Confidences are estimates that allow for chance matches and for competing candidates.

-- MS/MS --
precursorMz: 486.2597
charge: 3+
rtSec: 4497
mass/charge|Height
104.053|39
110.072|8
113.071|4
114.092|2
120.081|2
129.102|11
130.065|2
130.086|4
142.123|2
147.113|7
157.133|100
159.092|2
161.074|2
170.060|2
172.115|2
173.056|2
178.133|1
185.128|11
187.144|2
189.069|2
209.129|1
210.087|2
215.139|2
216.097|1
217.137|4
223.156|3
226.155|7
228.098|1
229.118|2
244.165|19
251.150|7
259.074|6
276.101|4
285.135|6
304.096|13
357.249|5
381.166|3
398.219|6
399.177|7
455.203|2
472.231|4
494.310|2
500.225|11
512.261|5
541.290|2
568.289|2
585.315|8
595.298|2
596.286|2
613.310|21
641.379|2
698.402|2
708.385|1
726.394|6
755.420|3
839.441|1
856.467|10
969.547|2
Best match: AIDGMITNFHLPK [99%]
Mods: none; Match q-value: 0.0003; Protein: S-adenosylmethionine:tRNA ribosyltransferase-isomerase (queA, A0A0B6AWG2); Protein positions: 290-302; Taxon: Priestia megaterium; Precursor neutral mass: 1455.757 Da; Order not shown by the fragments: A1-I2, D3-M5
Ion assignments: 147.113 y1, 244.165 y2, 357.249 y3, 494.310 y4, 641.379 y5, 755.420 y6, 856.467 y7, 969.547 y8, 185.128 b2, 129.102 y1-18, 130.086 y1-17, 226.155 y2-18, 839.441 y7-17, 157.133 a2, 161.074 int GM-28, 173.056 int DG, 187.144 int IT-28, 189.069 int GM, 215.139 int IT, 216.097 int TN, 223.156 int HL-28, 229.118 int ID, 251.150 int HL, 285.135 int FH, 304.096 int DGM, 398.219 int FHL, 399.177 int NFH, 500.225 int TNFH, 512.261 int NFHL, 104.053 imm(M), 110.072 imm(H), 120.081 imm(F)

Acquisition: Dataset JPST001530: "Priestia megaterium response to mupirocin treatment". Organism: Priestia megaterium NBRC 15308 = ATCC 14581. The sample: strain: NBRC 15308 (ATCC 14581). Digestion of the proteins employed trypsin. For these measurements the instrument was Q Exactive.